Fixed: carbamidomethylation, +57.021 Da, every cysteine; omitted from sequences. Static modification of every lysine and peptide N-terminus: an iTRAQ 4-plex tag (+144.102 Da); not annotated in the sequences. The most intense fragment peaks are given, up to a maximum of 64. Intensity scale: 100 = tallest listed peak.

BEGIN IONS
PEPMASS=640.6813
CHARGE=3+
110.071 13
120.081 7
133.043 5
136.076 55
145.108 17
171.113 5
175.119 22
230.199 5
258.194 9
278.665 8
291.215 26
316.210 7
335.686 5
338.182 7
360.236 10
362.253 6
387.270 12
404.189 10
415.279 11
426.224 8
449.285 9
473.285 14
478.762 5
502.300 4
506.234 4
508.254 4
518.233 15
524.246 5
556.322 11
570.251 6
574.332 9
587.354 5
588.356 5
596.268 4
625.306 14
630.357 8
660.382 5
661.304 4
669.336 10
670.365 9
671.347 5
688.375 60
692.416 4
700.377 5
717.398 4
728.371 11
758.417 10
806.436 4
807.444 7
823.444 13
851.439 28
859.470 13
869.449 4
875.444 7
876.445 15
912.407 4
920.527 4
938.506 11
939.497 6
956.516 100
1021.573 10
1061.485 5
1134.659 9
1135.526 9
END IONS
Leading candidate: ISQTNYIPTQQDVLR
Confidence: 99%
Other possibilities: nothing close
Matched intensity: 58% | Species: Mus musculus
Marked peaks: [(136.076, "Imm-Y"), (145.108, "cleaved tag"), (175.119, "y1"), (230.199, "a1"), (258.194, "b1"), (387.270, "y3"), (473.285, "b3"), (478.762, "y8++"), (502.300, "y4"), (556.322, "b4-H2O"), (570.251, "internal PTQQD"), (574.332, "b4"), (630.357, "y5"), (660.382, "a5"), (670.365, "b5-H2O"), (671.347, "b5-NH3"), (688.375, "b5"), (758.417, "y6"), (823.444, "a6"), (851.439, "b6"), (859.470, "y7"), (938.506, "y8-H2O"), (939.497, "y8-NH3"), (956.516, "y8")]

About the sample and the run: Source species: Mus musculus. Sample details: material: sperm; itraq mix: Cmtm4 knockout and wild type. The enzyme used for digestion was trypsin. The instrument used was Q Exactive.